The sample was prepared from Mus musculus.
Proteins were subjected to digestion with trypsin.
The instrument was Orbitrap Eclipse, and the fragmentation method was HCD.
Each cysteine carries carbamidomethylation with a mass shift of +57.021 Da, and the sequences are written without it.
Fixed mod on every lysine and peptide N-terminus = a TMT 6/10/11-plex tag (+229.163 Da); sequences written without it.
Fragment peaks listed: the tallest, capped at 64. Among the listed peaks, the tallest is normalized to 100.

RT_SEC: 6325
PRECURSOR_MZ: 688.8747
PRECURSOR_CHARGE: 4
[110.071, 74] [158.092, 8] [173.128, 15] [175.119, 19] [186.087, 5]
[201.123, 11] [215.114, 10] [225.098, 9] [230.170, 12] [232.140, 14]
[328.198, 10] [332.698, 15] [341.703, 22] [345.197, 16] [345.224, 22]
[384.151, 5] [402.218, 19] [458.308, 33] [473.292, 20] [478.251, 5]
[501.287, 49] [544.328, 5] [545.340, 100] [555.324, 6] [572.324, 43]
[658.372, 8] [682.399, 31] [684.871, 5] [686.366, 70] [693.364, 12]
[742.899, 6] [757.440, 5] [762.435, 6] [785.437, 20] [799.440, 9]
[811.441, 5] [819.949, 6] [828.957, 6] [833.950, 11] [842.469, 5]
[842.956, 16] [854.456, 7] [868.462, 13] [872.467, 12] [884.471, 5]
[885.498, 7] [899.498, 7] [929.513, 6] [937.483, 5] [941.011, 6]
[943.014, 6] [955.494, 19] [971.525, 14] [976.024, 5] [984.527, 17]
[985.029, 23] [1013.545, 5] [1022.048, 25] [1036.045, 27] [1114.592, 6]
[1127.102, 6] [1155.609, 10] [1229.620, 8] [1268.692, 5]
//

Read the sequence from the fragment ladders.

The precursor at m/z 688.8747 with charge 4+ has a neutral mass of 2751.470 Da.

Beginning at water plus a proton (19.018), read the y ions from the C-terminus:
y1 175.119: +156.101 = R
y2 232.140: +57.021 = G
y3 345.224: +113.084 = L/I
y4 458.308: +113.084 = L/I
y5 545.340: +87.032 = S
y6 682.399: +137.059 = H
y7 811.441: +129.042 = E
y8 868.462: +57.021 = G
y9 955.494: +87.032 = S
y11 1155.609: +200.115 = maybe L/I + S, or T + V; order not shown
y12 1268.692: +113.083 = L/I
From the last y ion up to MH+: 1483.78 = an unresolved gap

b series, read from the N-terminus, starting from a proton (1.007):
b1 345.197: +344.190 = D with the terminal +229.16
b2 402.218: +57.021 = G
b3 501.287: +99.069 = V
b4 572.324: +71.037 = A
b5 686.366: +114.042 = N
b6 785.437: +99.071 = V
b7 872.467: +87.030 = S
b9 1114.592: +242.125 = maybe E + L/I; order not shown
b10 1229.620: +115.028 = D

Joining the ladders at b 1229.620 and y 1268.692: 255.17 = maybe R + V; order not shown

Sequence with mass gaps: DGVANVS[gap 242.125]D[gap 255.17]L[gap 200.115]SGEHSLLGR. I and L are not distinguished.

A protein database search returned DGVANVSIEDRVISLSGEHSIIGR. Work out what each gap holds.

IE accounts for the 242.125 gap (calc. 242.127).
RV accounts for the 255.17 gap (calc. 255.170).
SL accounts for the 200.115 gap (calc. 200.116).
The peptide's calculated mass is 2751.472 Da.

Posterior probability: 99%
Identified fragments:
110.071: imm. H
158.092: y1-NH3
173.128: int SI-CO
175.119: y1
186.087: int AN
201.123: int SI
215.114: y2-NH3
225.098: int HS
230.170: cleaved tag
232.140: y2
328.198: y3-NH3
332.698: y6-H2O++
341.703: y6++
345.197: b1
345.224: y3
402.218: b2
458.308: y4
473.292: a3
478.251: y9++
501.287: b3
544.328: a4
545.340: y5
572.324: b4
658.372: a5
682.399: y6
686.366: b5
693.364: b11++
742.899: b12++
757.440: a6
762.435: y14++
785.437: b6
799.440: b13++
811.441: y7
819.949: y15++
833.950: b14-H2O++
842.956: b14++
854.456: b7-H2O
868.462: y8
872.467: b7
884.471: y16++
899.498: b15++
937.483: y9-H2O
941.011: y17++
943.014: b16++
955.494: y9
971.525: b17++
976.024: y18-NH3++
984.527: y18++
985.029: y18++ 13C
1036.045: b18++
1114.592: b9
1155.609: y11
1229.620: b10
1268.692: y12